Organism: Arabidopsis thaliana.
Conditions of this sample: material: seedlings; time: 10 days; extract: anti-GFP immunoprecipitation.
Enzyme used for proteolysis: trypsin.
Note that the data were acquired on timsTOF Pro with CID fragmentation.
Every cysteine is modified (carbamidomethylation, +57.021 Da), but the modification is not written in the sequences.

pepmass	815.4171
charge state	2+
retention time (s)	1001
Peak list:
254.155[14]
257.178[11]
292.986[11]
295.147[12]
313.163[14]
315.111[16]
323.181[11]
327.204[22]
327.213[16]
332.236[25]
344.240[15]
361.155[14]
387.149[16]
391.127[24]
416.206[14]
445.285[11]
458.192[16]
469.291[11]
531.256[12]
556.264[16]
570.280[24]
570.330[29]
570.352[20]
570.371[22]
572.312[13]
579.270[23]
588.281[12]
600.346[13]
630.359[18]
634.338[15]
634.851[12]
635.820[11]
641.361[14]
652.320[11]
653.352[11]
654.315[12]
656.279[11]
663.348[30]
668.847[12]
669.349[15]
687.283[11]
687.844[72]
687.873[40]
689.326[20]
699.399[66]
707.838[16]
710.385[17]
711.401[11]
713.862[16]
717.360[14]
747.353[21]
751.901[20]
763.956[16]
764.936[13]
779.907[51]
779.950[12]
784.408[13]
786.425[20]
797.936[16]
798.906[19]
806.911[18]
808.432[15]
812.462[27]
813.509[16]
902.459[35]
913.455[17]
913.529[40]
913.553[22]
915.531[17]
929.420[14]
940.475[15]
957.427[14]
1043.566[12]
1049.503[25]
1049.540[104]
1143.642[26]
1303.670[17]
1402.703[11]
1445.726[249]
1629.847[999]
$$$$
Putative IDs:
1) AIAACTETIETHKGK | 0.99
PTMs: only the fixed ones | Chemical formula: C68H116N20O24S | Calculated mass: 1628.8192 Da | Backbone bonds with an ion: 12 of 14 | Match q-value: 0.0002 | Measured neutral mass: 1628.820 Da
What each peak is: 327.204 = b4, 332.236 = y3, 469.291 = y4, 570.280 = b6-H2O, 570.330 = y5, 572.312 = y10++, 588.281 = b6, 652.320 = y11++, 687.844 = y12++, 713.862 = b13++, 779.907 = y14++, 806.911 = parent-NH3++, 812.462 = y7, 913.455 = b9-H2O, 913.529 = y8, 1445.726 = y13, 1629.847 = parent